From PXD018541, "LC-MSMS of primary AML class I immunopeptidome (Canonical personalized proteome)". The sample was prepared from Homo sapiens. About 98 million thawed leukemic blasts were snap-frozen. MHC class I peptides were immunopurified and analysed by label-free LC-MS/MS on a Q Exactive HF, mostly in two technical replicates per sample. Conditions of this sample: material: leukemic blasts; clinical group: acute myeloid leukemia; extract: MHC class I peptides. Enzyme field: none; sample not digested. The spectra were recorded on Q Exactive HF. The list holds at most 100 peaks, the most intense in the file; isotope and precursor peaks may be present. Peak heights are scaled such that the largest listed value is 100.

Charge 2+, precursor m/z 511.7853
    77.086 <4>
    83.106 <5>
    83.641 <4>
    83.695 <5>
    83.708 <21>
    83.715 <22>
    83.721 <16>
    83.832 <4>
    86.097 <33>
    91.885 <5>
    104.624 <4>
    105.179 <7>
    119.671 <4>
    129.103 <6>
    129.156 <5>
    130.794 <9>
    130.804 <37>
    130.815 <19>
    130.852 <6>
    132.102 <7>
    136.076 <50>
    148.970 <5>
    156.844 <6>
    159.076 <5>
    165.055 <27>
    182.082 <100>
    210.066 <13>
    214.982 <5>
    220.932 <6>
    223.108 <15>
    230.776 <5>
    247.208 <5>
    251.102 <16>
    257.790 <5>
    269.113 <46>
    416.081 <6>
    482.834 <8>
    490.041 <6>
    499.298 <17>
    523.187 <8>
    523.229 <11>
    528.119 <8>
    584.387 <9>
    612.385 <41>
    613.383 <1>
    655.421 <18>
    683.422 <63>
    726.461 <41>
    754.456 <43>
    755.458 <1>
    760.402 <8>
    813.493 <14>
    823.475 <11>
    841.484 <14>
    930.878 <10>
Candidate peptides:
- RTQILAASY [very high]
Formula: C45H75N13O14; Matched intensity: 60%; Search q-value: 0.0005; Protein match: Spectrin beta chain, non-erythrocytic 1 (SPTBN1, Q01082); Precursor neutral mass: 1021.556 Da; Residues the ladder does not order: R1-I4
Peak identities: 86.097 -> immonium L/I; 136.076 -> immonium Y; 159.076 -> int. AS; 182.082 -> y1; 251.102 -> y2-H2O; 269.113 -> y2; 499.298 -> b4; 584.387 -> a5; 612.385 -> b5; 613.383 -> b5 iso1; 655.421 -> a6; 683.422 -> b6; 726.461 -> a7; 754.456 -> b7; 755.458 -> b7 iso1; 813.493 -> a8; 823.475 -> b8-H2O; 841.484 -> b8